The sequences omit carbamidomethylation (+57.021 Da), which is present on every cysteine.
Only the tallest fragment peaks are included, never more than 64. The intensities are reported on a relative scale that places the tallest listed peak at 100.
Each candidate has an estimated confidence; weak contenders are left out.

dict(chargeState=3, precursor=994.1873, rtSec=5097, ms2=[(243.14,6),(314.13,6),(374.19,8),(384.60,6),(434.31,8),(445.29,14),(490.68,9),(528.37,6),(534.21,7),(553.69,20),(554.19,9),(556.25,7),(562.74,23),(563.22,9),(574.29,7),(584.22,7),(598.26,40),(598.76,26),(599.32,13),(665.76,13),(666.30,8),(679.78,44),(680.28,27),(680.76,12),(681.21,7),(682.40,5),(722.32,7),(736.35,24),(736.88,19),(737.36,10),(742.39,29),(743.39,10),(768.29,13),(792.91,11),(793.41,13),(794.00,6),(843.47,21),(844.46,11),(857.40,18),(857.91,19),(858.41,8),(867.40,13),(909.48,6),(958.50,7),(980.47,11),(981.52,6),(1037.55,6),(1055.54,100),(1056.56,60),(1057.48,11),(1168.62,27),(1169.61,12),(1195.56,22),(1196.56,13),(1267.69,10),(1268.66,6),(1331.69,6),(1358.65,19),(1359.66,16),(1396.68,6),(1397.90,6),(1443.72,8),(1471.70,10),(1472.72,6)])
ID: HRDFPDVLSGAYIIEVIPDTPAEAGGLK, uncertain, 60%; or HRDFPDVISGAYIIEVIPDTPAEAGGLK, outside chance, 35%
The I/L forms fit the peaks equally well.
Fragment matches, assuming the first: 243.14 [y2-NH3], 374.19 [y4], 384.60 [b6^2], 434.31 [b7^2], 445.29 [y5], 490.68 [b8^2], 534.21 [b9^2], 556.25 [b4], 562.74 [b10^2], 574.29 [y6], 598.26 [b11^2], 679.78 [b12^2], 736.35 [b13^2], 742.39 [y8], 743.39 [y8 iso1], 768.29 [b6], 793.41 [b14^2], 843.47 [y9], 844.46 [y9 iso1], 857.91 [b15^2], 867.40 [b7], 958.50 [y10], 980.47 [b8], 981.52 [b8 iso1], 1037.55 [y11-H2O], 1055.54 [y11], 1056.56 [y11 iso1], 1168.62 [y12], 1169.61 [y12 iso1], 1195.56 [b11], 1196.56 [b11 iso1], 1267.69 [y13], 1358.65 [b12], 1359.66 [b12 iso1], 1396.68 [y14], 1443.72 [a13], 1471.70 [b13], 1472.72 [b13 iso1]

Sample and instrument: Proteolysis: trypsin. Fragmentation method: HCD. Fragment tolerance: 0.5 m/z.